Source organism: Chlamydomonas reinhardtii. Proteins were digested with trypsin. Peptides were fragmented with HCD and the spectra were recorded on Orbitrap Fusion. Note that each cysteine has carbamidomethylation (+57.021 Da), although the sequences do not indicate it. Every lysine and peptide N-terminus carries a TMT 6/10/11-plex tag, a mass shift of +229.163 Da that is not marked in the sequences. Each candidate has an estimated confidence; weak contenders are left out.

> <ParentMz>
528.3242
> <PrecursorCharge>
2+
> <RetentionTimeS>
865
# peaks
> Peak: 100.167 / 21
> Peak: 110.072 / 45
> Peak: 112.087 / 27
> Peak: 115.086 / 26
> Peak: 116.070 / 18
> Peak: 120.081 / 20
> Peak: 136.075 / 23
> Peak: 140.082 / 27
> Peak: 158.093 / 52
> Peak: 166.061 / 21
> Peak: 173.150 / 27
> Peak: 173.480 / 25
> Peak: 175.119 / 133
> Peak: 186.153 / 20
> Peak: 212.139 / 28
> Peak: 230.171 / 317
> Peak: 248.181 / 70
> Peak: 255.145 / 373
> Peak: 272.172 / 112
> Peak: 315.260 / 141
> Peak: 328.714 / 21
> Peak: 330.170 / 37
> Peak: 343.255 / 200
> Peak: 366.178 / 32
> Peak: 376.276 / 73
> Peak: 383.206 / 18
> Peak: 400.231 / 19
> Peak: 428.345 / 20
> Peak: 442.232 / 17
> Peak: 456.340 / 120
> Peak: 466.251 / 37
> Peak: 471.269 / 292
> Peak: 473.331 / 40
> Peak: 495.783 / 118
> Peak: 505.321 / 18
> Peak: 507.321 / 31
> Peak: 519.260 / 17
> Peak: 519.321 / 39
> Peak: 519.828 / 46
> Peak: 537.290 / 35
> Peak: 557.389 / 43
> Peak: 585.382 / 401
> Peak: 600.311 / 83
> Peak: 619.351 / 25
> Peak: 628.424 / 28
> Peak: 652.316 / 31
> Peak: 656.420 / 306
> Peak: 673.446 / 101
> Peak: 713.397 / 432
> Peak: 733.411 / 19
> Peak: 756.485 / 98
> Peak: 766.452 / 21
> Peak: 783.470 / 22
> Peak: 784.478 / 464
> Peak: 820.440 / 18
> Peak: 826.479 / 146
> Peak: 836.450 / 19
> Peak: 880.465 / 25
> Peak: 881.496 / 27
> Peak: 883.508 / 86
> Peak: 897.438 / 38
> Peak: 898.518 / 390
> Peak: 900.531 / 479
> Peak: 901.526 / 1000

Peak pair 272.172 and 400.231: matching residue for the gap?
Delta = 128.059; match: glutamine (Q) (residue mass 128.059).

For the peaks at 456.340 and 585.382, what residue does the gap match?
Subtraction gives 129.042, which matches the residue mass of glutamate (E) (129.043).

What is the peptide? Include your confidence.
ILEAQPR, confident

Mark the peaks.
imm. R-NH3: 112.087
y1-NH3: 158.093
y1: 175.119
intact tag: 230.171
y2-NH3: 255.145
y2: 272.172
a1: 315.260
b1: 343.255
y3-NH3: 383.206
y3: 400.231
a2: 428.345
internal-LEAQ: 442.232
b2: 456.340
y4: 471.269
prec-H2O 2+: 519.321
a3: 557.389
b3: 585.382
y5: 600.311
a4: 628.424
b4: 656.420
y6: 713.397
a5: 756.485
b5: 784.478